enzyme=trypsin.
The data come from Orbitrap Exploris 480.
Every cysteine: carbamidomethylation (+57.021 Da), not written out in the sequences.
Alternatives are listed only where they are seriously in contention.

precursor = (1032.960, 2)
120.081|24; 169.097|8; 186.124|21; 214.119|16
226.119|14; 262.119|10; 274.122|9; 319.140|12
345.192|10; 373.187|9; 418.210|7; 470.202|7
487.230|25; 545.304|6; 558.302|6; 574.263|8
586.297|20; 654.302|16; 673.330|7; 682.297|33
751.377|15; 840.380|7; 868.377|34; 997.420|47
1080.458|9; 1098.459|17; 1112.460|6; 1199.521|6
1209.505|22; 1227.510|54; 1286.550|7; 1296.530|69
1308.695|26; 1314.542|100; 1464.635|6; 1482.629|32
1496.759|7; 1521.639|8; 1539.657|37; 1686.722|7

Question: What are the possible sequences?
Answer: MAAAEAHWETESPAGFNVF, 0.99

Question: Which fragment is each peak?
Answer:
120.08,imm(F)
169.10,internal-PA
186.12,internal-NV-CO
214.12,internal-NV
226.12,internal-PAG
262.12,internal-FN
274.12,b3
319.14,internal-GFN
373.19,internal-PAGF
418.21,internal-GFNV
487.23,internal-PAGFN
586.30,internal-PAGFNV
654.30,a7
682.30,b7
751.38,y7
840.38,a8
868.38,b8
997.42,b9
1080.46,b10-H2O
1098.46,b10
1199.52,a11
1209.51,b11-H2O
1227.51,b11
1286.55,a12
1296.53,b12-H2O
1314.54,b12
1482.63,b14
1521.64,b15-H2O
1539.66,b15
1686.72,b16

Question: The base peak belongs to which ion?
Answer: m/z 1314.542 = b12; the first 12 residues (MAAAEAHWETES), charge 1+.